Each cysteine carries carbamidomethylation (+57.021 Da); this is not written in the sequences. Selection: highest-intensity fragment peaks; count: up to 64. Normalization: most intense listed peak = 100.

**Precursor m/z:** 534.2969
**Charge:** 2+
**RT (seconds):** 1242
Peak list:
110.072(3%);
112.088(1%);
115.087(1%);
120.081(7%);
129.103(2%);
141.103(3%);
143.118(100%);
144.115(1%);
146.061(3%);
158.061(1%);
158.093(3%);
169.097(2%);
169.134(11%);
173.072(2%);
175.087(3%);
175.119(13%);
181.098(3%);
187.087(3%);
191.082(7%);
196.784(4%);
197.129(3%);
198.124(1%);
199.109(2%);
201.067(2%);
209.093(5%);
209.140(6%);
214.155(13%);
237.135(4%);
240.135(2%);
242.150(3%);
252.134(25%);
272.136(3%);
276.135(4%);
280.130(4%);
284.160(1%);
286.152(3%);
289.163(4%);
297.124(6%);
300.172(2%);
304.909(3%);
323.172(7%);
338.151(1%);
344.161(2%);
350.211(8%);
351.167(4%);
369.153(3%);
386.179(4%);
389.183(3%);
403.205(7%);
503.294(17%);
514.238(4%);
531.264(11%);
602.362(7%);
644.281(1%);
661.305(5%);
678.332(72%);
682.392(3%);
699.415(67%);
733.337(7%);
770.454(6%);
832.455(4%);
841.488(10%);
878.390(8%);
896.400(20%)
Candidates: {"EPAAPVSIQR": "99%"}
Calculated mass: 1066.5771 Da | Error: +2.0 ppm | Share of listed intensity explained: 28% | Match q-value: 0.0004 | Taxon: Homo sapiens | Neutral mass: 1066.579 Da | Stretches of unproven order: E1-P2, S7-Q9
Assignments: y6 699.415; y4 503.294; y1 175.119; y8 841.488; y6 2+ 350.211; y5 602.362; y7 770.454; b2-H2O 209.093; b3-H2O 280.130; b4-H2O 351.167; y2-NH3 286.152; y1-NH3 158.093; y6-NH3 682.392; int(PAA) 240.135; a2 199.109; R-NH3 immonium 112.088; int(PVS) 284.160

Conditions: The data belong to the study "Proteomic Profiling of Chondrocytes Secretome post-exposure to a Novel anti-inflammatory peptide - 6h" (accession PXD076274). The sample under study is from Homo sapiens. The study tests an anti-inflammatory peptide (PTD-p65) targeting NF-κB p65 signalling as a therapy for osteoarthritis. TNFα-stimulated SW1353 chondrosarcoma chondrocytes were pretreated with the peptide, and their secreted proteins after 6 h of treatment were profiled by label-free LC-MS/MS. Recorded for this sample: strain: SW1353. The peptides result from digestion with trypsin. Analysis was carried out on Q Exactive HF.